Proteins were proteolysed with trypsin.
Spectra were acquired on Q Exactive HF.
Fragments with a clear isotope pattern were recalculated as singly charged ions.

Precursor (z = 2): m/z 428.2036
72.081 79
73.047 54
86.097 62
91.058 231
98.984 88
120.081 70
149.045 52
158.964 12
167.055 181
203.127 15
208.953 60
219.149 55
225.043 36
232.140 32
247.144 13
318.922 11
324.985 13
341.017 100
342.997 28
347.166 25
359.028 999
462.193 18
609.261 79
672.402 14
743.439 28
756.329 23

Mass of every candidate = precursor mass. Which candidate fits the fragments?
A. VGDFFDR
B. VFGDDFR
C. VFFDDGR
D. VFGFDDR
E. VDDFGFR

C (VFFDDGR). The matched b and y ions number 1 for A, 3 for B, 6 for C, 3 for D and 1 for E.

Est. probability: 0.99
Marked peaks: imm V 72.08 | imm F 120.08 | a2 219.15 | y2 232.14 | b2 247.14 | y3 347.17 | y4 462.19 | y5 609.26 | y6 756.33